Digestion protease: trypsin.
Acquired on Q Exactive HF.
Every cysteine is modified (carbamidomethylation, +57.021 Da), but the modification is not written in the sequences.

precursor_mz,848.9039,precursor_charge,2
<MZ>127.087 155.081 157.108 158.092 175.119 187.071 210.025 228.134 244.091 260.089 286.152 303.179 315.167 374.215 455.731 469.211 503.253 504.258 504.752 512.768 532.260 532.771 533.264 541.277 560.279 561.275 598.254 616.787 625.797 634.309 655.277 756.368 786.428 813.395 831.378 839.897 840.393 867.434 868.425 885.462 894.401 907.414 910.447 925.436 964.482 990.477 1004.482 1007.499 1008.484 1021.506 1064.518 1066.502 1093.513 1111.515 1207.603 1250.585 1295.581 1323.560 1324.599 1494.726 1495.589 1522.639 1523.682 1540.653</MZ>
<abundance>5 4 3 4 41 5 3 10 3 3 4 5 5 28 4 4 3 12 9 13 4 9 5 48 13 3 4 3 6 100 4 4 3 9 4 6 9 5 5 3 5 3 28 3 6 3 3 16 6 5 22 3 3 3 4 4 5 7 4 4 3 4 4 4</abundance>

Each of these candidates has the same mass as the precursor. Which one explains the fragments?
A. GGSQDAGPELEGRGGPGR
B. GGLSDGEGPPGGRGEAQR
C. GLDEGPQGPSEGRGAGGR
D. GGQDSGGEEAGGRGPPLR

The answer is GGLSDGEGPPGGRGEAQR, option B. Per candidate, the matched b and y ions number 1 for A, 10 for B, 1 for C and 1 for D.

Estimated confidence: confident
Peaks accounted for:
y1: 175.119
y2: 303.179
y3: 374.215
y4: 503.253
y5: 560.279
y10++: 512.768
y11++: 541.277
y13++: 634.309
b3: 228.134
b4: 315.167
y1-H2O: 157.108
y1-NH3: 158.092
y2-NH3: 286.152
y7-NH3: 756.368
y8-NH3: 813.395
y9-NH3: 910.447
y9-NH3++: 455.731
y10-NH3: 1007.499
y10-NH3++: 504.258
y11-NH3: 1064.518
y11-NH3++: 532.771
y13-NH3: 1250.585
y13-NH3++: 625.797
b7-H2O: 598.254
b8-H2O: 655.277
p-H2O++: 839.897
p-NH3++: 840.393
internal GP-CO: 127.087
internal GP: 155.081
internal GE: 187.071
internal GEG: 244.091
internal SDG: 260.089